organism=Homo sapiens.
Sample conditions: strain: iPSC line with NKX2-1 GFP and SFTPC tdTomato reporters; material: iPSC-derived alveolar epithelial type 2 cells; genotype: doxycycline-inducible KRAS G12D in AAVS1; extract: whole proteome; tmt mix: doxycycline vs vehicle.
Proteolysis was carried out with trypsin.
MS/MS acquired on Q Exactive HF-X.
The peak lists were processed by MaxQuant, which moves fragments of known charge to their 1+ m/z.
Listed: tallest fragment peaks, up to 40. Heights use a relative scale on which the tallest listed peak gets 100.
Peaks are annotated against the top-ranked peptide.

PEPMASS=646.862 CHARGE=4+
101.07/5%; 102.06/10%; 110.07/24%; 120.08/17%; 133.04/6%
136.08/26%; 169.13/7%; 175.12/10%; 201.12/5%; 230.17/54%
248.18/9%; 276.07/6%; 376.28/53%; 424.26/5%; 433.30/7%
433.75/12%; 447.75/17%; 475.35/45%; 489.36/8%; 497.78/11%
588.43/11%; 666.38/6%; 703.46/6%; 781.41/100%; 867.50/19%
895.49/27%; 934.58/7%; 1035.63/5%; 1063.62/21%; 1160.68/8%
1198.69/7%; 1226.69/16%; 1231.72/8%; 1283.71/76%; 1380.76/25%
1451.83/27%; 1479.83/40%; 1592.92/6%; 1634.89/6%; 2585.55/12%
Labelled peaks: y1 at 376.28; y2 at 475.35; y3 at 588.43; y4 at 703.46; b4 at 934.58; b5 at 1063.62; b6 at 1226.69; b7 at 1283.71; b8 at 1380.76; b9 at 1479.83; b10 at 1592.92; a5 at 1035.63; a6 at 1198.69; a9 at 1451.83; internal C(cam)D at 276.07; Imm-E at 102.06; Imm-F at 120.08; Imm-C(cam) at 133.04; Imm-Y at 136.08; whole tag at 230.17
Putative IDs:
1. (tmt)-AK(tmt)FEEYGPVIEC(cam)DIVK(tmt) (very strong)
Elemental formula: C110[13C]12H193N22[15N]3O33S
Share of listed intensity explained: 60%
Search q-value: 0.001
Observed mass: 2583.419 Da
Residues the ladder does not order: A1-E4, E11-C12